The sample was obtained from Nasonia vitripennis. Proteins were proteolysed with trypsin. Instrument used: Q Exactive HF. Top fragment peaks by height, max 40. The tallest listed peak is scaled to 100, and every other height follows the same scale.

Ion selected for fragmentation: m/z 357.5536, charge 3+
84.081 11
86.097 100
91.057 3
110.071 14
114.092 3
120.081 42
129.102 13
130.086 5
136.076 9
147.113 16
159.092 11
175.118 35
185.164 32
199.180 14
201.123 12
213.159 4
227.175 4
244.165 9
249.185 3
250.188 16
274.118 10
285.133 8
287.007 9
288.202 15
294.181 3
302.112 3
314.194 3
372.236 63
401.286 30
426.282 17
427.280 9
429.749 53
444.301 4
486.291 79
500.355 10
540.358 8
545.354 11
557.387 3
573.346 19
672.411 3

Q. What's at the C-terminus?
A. It is arginine (R).

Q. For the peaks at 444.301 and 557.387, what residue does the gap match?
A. A residue mass of 113.084, that of leucine or isoleucine (L/I), matches the observed gap of 113.086.

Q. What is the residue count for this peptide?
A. It contains 8 residues.

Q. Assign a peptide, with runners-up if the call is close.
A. VLDWILRR, 99%

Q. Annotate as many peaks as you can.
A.
m/z 86.097: Imm-L/I
m/z 159.092: Imm-W
m/z 175.118: y1
m/z 185.164: a2
m/z 199.180: int. IL-CO
m/z 213.159: b2
m/z 227.175: int. IL
m/z 274.118: int. DW-CO
m/z 302.112: int. DW
m/z 314.194: y2-NH3
m/z 372.236: y5(2+)
m/z 427.280: y3-NH3
m/z 429.749: y6(2+)
m/z 444.301: y3
m/z 486.291: y7(2+)
m/z 540.358: y4-NH3
m/z 557.387: y4

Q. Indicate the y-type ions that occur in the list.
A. y1, y3, y4, y5, y6 and y7.

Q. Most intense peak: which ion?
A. The peak at m/z 86.097 belongs to Imm-L/I, i.e. the immonium ion of leucine or isoleucine.